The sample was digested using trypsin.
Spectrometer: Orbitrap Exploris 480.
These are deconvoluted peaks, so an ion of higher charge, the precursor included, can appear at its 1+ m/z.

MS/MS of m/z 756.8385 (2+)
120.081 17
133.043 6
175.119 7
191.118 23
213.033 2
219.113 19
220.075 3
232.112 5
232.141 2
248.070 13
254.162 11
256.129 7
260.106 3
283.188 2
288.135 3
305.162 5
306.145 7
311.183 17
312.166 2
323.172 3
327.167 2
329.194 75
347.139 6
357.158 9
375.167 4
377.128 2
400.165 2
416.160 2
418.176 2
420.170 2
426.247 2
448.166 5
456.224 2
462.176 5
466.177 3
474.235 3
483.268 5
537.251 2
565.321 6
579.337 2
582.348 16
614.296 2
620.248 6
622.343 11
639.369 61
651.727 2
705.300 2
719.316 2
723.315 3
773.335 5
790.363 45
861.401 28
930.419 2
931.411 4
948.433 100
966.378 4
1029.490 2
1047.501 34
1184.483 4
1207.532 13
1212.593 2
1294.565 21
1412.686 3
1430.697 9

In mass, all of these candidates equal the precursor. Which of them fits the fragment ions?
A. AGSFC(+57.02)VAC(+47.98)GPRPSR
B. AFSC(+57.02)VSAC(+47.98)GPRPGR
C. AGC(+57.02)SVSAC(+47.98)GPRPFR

B: AFSC(+57.02)VSAC(+47.98)GPRPGR. Matched b and y fragment ions: 1 for A, 16 for B and 1 for C.

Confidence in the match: 90%
Fragment ions: 120.08 (F immonium) | 133.04 (C(cam) immonium) | 175.12 (y1+) | 191.12 (a2+) | 219.11 (b2+) | 220.08 (SC(+57.02)-CO internal) | 232.11 (C(+57.02)V-CO internal) | 232.14 (y2+) | 248.07 (SC(+57.02) internal) | 254.16 (PR internal) | 260.11 (C(+57.02)V internal) | 288.14 (b3-H2O+) | 306.15 (b3+) | 311.18 (y3-H2O+) | 312.17 (y3-NH3+) | 329.19 (y3+) | 347.14 (SC(+57.02)V internal) | 418.18 (C(+57.02)VSA internal) | 448.17 (b4-H2O+) | 462.18 (C(+47.98)GPR internal) | 466.18 (b4+) | 565.32 (y5-NH3+) | 582.35 (y5+) | 622.34 (y6-NH3+) | 639.37 (y6+) | 705.30 (b7-H2O+) | 723.32 (b7+) | 773.34 (y7-NH3+) | 790.36 (y7+) | 861.40 (y8+) | 930.42 (y9-H2O+) | 931.41 (y9-NH3+) | 948.43 (y9+) | 1029.49 (y10-H2O+) | 1047.50 (y10+) | 1184.48 (b11+) | 1207.53 (y11+) | 1294.57 (y12+)